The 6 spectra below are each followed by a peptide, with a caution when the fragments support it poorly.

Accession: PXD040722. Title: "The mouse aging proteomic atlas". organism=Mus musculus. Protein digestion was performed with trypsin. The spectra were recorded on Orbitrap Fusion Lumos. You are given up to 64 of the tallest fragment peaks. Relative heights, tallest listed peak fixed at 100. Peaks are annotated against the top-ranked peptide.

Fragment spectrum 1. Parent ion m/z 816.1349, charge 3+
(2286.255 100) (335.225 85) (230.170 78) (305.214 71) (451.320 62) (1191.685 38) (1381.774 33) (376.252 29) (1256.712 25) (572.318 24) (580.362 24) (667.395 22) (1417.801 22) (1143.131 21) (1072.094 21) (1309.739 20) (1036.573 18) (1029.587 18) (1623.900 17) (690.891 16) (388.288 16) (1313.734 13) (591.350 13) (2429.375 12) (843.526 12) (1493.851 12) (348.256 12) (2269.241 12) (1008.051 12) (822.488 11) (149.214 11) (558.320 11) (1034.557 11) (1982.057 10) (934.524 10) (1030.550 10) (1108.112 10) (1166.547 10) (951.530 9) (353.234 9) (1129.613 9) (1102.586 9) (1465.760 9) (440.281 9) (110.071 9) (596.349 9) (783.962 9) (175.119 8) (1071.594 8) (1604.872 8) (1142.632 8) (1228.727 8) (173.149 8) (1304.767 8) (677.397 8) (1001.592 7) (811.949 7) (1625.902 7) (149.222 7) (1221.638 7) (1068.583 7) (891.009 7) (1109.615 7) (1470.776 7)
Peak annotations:
451.320,y1 +K(+304.21)
580.362,y2 +E
822.488,y4 +LE
951.530,y5 +E
1465.760,y10
1309.739,b7
690.891,b8++ +A
1493.851,b9 +L
811.949,b10++ +E
1604.872,b10-H2O
305.214,tag ion
Proposed peptide: (+304.21)-K(+304.21)GGQSNEALELEEK(+304.21) with an M+2 precursor
Estimated confidence: 99%
Chemical formula: C87[13C]21H181N21[15N]6O35

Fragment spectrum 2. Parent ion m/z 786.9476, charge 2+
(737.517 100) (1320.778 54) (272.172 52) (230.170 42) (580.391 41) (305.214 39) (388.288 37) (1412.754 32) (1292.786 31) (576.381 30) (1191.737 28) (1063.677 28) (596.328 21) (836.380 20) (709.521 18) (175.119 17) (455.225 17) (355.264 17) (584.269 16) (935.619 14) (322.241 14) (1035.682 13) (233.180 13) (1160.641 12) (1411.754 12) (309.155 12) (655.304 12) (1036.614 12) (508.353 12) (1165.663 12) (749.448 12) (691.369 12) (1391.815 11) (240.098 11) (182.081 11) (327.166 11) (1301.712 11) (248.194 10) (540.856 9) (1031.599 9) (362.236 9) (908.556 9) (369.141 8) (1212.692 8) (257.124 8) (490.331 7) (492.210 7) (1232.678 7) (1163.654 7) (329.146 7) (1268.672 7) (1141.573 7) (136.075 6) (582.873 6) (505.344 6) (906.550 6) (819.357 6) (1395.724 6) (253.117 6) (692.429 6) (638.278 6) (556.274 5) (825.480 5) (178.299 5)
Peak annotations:
182.081,y1 +Y
253.117,y2 +A
638.278,y5 +QQE
836.380,y7 +PT
737.517,b1 +(+304.21)-K(+304.21)
935.619,b3 +PT
1063.677,b4 +Q
1191.737,b5 +Q
1320.778,b6 +E
1391.815,b7 +A
492.210,y4-H2O
819.357,y7-NH3
709.521,a1
1035.682,a4
1292.786,a6
309.155,PTQ-H2O internal
327.166,PTQ internal
329.146,QEA internal
455.225,PTQQ internal
584.269,PTQQE internal
655.304,PTQQEA internal
136.075,imm. Y
305.214,tag ion
Proposed peptide: (+304.21)-K(+304.21)PTQQEAY
Estimated confidence: 98%
Chemical formula: C58[13C]14H115N13[15N]4O21

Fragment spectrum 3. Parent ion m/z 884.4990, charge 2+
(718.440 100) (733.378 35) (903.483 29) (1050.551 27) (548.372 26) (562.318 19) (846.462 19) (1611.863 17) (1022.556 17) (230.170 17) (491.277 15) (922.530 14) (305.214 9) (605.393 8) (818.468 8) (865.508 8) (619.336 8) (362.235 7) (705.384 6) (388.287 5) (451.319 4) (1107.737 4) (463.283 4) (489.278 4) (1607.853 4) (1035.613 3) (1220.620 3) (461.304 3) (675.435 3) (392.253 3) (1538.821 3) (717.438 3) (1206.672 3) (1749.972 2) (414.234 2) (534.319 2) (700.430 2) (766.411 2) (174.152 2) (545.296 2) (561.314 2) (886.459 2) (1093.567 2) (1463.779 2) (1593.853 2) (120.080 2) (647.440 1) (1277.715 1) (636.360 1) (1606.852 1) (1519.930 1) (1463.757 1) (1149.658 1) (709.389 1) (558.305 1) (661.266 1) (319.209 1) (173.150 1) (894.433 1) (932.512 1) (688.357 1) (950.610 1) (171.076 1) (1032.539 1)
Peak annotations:
451.319,y1 +K(+304.21)
548.372,y2 +P
605.393,y3 +G
718.440,y4 +P(+15.99)
865.508,y5 +F
922.530,y6 +G
1035.613,y7 +I
1149.658,y8 +N
1206.672,y9 +G
1277.715,y10 +A
362.235,b1 +(+304.21)-G
491.277,b2 +E
562.318,b3 +A
619.336,b4 +G
733.378,b5 +N
846.462,b6 +I
903.483,b7 +G
1050.551,b8 +F
1220.620,b10 +P(+15.99)G
700.430,y4-H2O
886.459,b7-NH3
1032.539,b8-H2O
463.283,a2
534.319,a3
705.384,a5
818.468,a6
1022.556,a8
171.076,P(+15.99)G internal
120.080,imm. F
305.214,tag ion
Proposed peptide: (+304.21)-GEAGNIGFP(+15.99)GPK(+304.21)
Estimated confidence: 90%
Chemical formula: C67[13C]14H128N16[15N]4O23

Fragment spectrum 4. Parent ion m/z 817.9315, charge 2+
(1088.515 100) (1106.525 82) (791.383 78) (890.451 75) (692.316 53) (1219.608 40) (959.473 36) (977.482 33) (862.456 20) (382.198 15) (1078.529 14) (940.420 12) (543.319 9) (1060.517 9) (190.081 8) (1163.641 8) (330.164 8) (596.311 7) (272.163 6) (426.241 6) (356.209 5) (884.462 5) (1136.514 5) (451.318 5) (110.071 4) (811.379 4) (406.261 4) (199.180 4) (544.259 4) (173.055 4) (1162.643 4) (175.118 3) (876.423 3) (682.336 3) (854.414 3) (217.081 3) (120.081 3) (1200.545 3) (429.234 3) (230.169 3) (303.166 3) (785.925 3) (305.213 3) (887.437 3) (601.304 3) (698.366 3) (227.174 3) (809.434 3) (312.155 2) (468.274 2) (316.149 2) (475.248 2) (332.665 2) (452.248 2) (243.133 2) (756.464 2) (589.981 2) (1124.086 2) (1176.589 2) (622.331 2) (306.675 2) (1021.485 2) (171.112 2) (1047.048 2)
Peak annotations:
190.081,y2 +GN
303.166,y3 +I
406.261,b1 +[+304.2071]-T
543.319,b2 +H
692.316,b3 +C[+45.9877]
791.383,b4 +V
890.451,b5 +V
977.482,b6 +S
1106.525,b7 +E
1219.608,b8 +L
173.055,y2-NH3
959.473,b6-H2O
1088.515,b7-H2O
601.304,b8-H2O++
862.456,a5
1078.529,a7
171.112,IG internal
199.180,LI-CO internal
217.081,SE internal
227.174,LI internal
243.133,EL internal
312.155,SEL-H2O internal
316.149,VSE internal
330.164,SEL internal
429.234,VSEL internal
110.071,imm. H
305.213,tag ion
Proposed peptide: [+304.2071]-THC[+45.9877]VVSELIIGN
Estimated confidence: 90%

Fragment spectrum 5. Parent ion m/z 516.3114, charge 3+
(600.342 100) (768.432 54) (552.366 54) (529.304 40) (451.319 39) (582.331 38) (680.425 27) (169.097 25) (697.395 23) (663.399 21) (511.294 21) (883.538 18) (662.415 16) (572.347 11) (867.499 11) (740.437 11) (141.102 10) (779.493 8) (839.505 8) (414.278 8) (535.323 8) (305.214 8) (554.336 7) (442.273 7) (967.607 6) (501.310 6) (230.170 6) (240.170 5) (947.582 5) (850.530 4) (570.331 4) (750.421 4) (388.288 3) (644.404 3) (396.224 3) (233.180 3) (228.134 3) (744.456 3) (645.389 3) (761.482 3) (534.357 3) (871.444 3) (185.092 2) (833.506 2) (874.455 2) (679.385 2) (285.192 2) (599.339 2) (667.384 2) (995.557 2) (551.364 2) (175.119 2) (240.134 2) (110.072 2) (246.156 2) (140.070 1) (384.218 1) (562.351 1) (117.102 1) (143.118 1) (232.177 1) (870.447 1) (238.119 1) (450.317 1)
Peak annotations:
451.319,y1 +K(+304.21)
552.366,y2 +T
680.425,y3 +Q
779.493,y4 +V
850.530,y5 +A
947.582,y6 +P
442.273,b1 +(+304.21)-H
529.304,b2 +S
600.342,b3 +A
697.395,b4 +P
768.432,b5 +A
867.499,b6 +V
995.557,b7 +Q
534.357,y2-H2O
662.415,y3-H2O
663.399,y3-NH3
761.482,y4-H2O
833.506,y5-NH3
511.294,b2-H2O
582.331,b3-H2O
679.385,b4-H2O
750.421,b5-H2O
414.278,a1
501.310,a2
572.347,a3
740.437,a5
839.505,a6
141.102,AP-CO internal
169.097,AP internal
228.134,VQ internal
240.134,APA internal
396.224,PAVQ internal
110.072,imm. H
305.214,tag ion
Proposed peptide: (+304.21)-HSAPAVQTK(+304.21)
Estimated confidence: 99%
Chemical formula: C56[13C]14H117N15[15N]4O19

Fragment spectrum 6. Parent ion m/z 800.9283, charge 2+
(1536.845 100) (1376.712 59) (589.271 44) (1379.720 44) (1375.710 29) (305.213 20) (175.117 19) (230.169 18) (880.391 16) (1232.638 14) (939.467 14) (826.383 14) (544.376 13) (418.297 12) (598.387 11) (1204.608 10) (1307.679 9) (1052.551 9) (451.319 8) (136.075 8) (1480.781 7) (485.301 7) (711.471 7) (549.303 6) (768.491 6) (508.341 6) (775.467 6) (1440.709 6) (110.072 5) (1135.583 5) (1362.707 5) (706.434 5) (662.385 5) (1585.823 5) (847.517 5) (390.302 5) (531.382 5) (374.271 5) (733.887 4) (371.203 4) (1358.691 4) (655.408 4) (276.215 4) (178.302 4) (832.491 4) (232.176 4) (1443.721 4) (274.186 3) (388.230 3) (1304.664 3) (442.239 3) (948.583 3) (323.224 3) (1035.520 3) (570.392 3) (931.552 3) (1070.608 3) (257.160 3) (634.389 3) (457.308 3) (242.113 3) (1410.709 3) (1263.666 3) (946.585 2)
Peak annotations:
175.117,y1 +R
274.186,y2 +V
388.230,y3 +N
826.383,y6 +GYW(+31.99)
939.467,y7 +L
1052.551,y8 +I
549.303,b2 +(+304.21)-PM(+15.99)
662.385,b3 +I
775.467,b4 +L
832.491,b5 +G
257.160,y2-NH3
371.203,y3-NH3
589.271,y4-NH3
1035.520,y8-NH3
1135.583,y9-CH4SO
485.301,b2-CH4SO
598.387,b3-CH4SO
711.471,b4-CH4SO
768.491,b5-CH4SO
931.552,b6-CH4SO
1263.666,b8-CH4SO
374.271,a1
634.389,a3
136.075,imm. Y
305.213,tag ion
Proposed peptide: (+304.21)-PM(+15.99)ILGYW(+31.99)NVR
Estimated confidence: 75%
Other contenders: (+304.21)-P(+15.99)MILGYW(+31.99)NVR [15%]